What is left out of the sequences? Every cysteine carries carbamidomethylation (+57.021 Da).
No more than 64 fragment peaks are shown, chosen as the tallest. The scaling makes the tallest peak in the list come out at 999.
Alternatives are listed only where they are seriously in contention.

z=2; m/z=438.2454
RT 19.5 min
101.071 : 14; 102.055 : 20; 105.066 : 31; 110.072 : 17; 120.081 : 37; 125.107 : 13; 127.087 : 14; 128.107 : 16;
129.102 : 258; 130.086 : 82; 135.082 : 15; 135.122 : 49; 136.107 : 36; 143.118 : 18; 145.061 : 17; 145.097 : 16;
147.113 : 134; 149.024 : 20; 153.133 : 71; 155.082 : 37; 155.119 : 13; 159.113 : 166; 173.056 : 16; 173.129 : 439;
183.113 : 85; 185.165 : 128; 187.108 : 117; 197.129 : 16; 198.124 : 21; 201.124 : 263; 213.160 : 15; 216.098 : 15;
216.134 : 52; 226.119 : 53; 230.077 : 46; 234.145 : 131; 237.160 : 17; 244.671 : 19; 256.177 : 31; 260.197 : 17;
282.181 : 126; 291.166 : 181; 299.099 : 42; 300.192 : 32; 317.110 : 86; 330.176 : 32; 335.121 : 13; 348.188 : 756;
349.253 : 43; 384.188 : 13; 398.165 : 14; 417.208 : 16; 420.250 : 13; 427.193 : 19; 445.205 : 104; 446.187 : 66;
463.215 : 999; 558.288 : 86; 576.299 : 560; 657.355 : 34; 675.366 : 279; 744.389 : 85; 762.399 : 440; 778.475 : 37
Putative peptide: ISVIN[Deamidated]GGSK [high]
Modified residues: deamidation on N5
Monoisotopic mass: 874.4760 Da
Mass error: +0.3 ppm
Explained intensity: 87%
Backbone bonds with an ion: 8 of 8
Measured neutral mass: 874.476 Da
What each peak is: 147.11 = y1+ +K, 234.15 = y2+ +S, 291.17 = y3+ +G, 348.19 = y4+ +G, 463.22 = y5+ +N[Deamidated], 576.30 = y6+ +I, 675.37 = y7+ +V, 762.40 = y8+ +S, 201.12 = b2+ +IS, 300.19 = b3+ +V, 129.10 = y1-H2O+, 130.09 = y1-NH3+, 216.13 = y2-H2O+, 330.18 = y4-H2O+, 445.21 = y5-H2O+, 446.19 = y5-NH3+, 558.29 = y6-H2O+, 657.36 = y7-H2O+, 744.39 = y8-H2O+, 183.11 = b2-H2O+, 282.18 = b3-H2O+, 173.13 = a2+, 145.06 = internal GS, 159.11 = internal SV-CO, 173.06 = internal N[Deamidated]G, 185.17 = internal VI-CO, 187.11 = internal SV, 213.16 = internal VI, 230.08 = internal N[Deamidated]GG, 317.11 = internal N[Deamidated]GGS

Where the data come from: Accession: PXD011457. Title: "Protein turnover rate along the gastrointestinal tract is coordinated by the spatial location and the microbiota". The analysed material came from Mus musculus. Experimental condition: treatment: germ-free. Proteins were digested with trypsin. Fragmentation: HCD.